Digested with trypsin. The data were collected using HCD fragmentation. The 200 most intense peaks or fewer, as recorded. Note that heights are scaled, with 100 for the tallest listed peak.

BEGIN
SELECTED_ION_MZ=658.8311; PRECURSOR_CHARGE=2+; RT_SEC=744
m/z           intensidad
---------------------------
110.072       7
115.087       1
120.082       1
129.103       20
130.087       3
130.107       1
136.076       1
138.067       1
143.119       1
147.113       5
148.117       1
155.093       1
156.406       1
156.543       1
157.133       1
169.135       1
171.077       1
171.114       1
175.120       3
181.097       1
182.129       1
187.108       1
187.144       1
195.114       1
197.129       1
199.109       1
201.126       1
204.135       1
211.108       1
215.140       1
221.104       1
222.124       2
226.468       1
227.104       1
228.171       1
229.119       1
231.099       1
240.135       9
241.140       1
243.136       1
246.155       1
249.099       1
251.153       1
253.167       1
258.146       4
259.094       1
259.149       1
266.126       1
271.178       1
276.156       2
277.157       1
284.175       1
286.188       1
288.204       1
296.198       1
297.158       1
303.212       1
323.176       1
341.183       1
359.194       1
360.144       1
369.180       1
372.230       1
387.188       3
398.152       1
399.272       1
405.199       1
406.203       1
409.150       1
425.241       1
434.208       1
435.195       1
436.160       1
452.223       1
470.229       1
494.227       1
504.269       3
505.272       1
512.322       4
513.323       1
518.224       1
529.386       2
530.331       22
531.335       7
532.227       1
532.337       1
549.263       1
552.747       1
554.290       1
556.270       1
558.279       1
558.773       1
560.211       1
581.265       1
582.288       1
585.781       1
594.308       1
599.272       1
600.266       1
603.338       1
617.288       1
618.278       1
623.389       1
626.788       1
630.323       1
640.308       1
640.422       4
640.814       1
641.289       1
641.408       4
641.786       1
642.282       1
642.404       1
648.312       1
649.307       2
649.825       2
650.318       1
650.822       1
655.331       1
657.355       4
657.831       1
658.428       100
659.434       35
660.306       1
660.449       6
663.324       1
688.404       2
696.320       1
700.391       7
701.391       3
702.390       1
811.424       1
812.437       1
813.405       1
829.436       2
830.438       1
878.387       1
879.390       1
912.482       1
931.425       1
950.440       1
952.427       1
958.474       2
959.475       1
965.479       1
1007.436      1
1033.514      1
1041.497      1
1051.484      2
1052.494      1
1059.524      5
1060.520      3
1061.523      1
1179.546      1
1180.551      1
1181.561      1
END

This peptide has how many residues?
11 amino acid residues.

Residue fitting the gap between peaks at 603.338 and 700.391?
Observed difference: 97.053. Matching residue: proline (P). Residue mass: 97.053.

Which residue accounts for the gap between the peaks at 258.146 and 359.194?
That is a gap of 101.048, so it matches threonine (T) (residue mass 101.048).

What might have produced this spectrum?
EKTEEPVVEEK
How sure: near certain, 99%
Other possibilities: none

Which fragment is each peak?
147.113 [y1], 276.156 [y2], 405.199 [y3], 504.269 [y4], 603.338 [y5], 700.391 [y6], 829.436 [y7], 958.474 [y8], 1059.524 [y9], 594.308 [y10^2], 258.146 [b2], 359.194 [b3], 813.405 [b7], 585.781 [b10^2], 129.103 [y1-18], 130.087 [y1-17], 387.188 [y3-18], 811.424 [y7-18], 240.135 [b2-18], 341.183 [b3-18], 470.229 [b4-18], 599.272 [b5-18], 696.320 [b6-18], 649.825 [precursor-18^2], 650.318 [precursor-17^2], 296.198 [internal PVV], 360.144 [internal TEE], 425.241 [internal EPVV], 130.107 [y1-18 M+1], 148.117 [y1 M+1], 241.140 [b2-18 M+1], 259.149 [b2 M+1], 277.157 [y2 M+1], 406.203 [y3 M+1], 505.272 [y4 M+1], 650.822 [precursor-17^2 M+1], 701.391 [y6 M+1], 702.390 [y6 M+2], 830.438 [y7 M+1], 959.475 [y8 M+1], 1060.520 [y9 M+1], 1061.523 [y9 M+2]

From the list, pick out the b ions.
b2, b3, b7 and b10.

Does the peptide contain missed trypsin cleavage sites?
Missed after K2; count 1.